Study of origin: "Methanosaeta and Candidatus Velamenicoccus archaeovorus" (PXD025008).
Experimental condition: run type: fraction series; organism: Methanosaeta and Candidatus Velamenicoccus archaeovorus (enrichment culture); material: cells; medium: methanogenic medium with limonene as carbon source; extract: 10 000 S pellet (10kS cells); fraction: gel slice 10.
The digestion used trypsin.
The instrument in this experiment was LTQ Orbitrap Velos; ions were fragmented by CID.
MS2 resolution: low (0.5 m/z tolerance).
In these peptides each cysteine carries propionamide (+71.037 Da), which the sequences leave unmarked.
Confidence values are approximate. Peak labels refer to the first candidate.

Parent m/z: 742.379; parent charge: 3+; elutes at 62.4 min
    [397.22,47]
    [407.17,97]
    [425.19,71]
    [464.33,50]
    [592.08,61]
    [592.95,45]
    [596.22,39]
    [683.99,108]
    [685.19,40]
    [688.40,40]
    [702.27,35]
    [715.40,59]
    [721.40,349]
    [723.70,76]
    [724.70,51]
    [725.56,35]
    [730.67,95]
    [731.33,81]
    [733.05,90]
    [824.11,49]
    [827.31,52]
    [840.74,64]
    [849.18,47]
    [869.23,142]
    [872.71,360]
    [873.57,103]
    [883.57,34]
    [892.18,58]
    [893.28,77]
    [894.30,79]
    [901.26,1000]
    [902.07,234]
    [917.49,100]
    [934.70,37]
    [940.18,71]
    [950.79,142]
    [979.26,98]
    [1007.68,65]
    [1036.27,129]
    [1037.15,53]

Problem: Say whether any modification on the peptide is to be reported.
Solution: Yes, the peptide carries oxidation on M14.

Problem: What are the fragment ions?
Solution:
731.33	y6+
917.49	y8+
824.11	y15++
872.71	y16++
901.26	y17++
950.79	y18++
979.26	y19++
1007.68	y20++
1036.27	y21++
425.19	b6+
940.18	b20++
407.17	b6-H2O+

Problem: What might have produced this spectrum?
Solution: GPGGGVGPGSPVEM[Oxidation]LADRLDLSK
ID confidence: near certain

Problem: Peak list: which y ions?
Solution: y6, y8, y15, y16, y17, y18, y19, y20 and y21.

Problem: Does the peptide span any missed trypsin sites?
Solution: Cleavage was missed after R18, for a total of 1.

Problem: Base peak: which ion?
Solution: The peak at m/z 901.26 is y17++: the last 17 residues (GPGSPVEMLADRLDLSK), charge 2+.